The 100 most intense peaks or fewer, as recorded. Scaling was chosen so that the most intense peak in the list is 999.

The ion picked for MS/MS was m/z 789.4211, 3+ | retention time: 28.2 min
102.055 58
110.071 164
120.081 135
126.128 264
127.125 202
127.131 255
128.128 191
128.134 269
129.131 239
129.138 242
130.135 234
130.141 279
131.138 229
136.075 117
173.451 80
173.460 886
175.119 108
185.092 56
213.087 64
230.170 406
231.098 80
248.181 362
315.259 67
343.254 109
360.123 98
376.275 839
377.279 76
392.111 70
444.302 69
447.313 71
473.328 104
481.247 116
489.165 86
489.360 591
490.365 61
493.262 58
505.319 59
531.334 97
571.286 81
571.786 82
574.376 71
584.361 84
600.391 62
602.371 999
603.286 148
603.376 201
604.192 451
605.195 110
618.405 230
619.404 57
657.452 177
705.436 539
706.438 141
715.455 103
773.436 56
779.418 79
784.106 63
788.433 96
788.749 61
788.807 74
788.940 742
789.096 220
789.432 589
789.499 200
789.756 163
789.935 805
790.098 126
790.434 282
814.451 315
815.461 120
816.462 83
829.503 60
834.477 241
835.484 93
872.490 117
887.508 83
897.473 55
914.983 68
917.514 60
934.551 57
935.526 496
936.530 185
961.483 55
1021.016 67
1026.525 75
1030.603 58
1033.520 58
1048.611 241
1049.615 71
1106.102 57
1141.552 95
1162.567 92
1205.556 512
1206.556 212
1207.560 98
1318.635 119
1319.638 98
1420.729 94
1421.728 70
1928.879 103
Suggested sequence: (tmt)-ITSAPDM(ox)EDILTESEIK(tmt)
Confidence: 99%
Share of listed intensity explained: 61%
Bond coverage: 14 of 16
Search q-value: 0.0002
From protein: Translin-associated protein X (TSNAX, Q99598)
Species: Homo sapiens
Interpreted peaks: b4 at 602.371, y1 at 376.275, y2 at 489.360, y4 at 705.436, b9 at 1205.556, y6 at 935.526, PDM(ox)ED internal at 604.192, tag ion at 230.170, b6 at 814.451, reporter ion at 130.141, reporter ion at 128.134, reporter ion at 126.128, reporter ion at 127.131, reporter ion at 129.138, y5 at 834.477, y7 at 1048.611, reporter ion at 129.131, reporter ion at 130.135, y3 at 618.405, reporter ion at 131.138, b9 isotope at 1206.556, reporter ion at 127.125, b4 isotope at 603.376, reporter ion at 128.128, y6 isotope at 936.530, y4 isotope at 706.438, b6 isotope at 815.461, b10 at 1318.635, PDM(ox)ED internal isotope at 605.195, b1 at 343.254, b9 2nd isotope at 1207.560, b10 isotope at 1319.638, PDM(ox) internal at 360.123, b3 at 531.334, b9-CH4SO at 1141.552, y5 isotope at 835.484, PDM(ox)E internal at 489.165, b4-H2O at 584.361, b6 2nd isotope at 816.462, TE internal at 231.098, y1 isotope at 377.279, b8-CH4SO at 1026.525, a4 at 574.376, y7 isotope at 1049.615, DM(ox)E internal at 392.111, b2 at 444.302, a1 at 315.259, PD internal at 213.087, y3-H2O at 600.391, y2 isotope at 490.365, y6-H2O at 917.514, y7-H2O at 1030.603, immonium E at 102.055, y3 isotope at 619.404, PD-CO internal at 185.092, b7 at 961.483

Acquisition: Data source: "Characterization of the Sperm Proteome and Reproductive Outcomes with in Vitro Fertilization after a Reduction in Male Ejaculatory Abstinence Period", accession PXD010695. Sample species: Homo sapiens. Sample conditions: material: sperm from semen; clinical group: normal. The protein sample was treated with trypsin for digestion. Spectra were acquired by HCD fragmentation; the instrument was Orbitrap Fusion.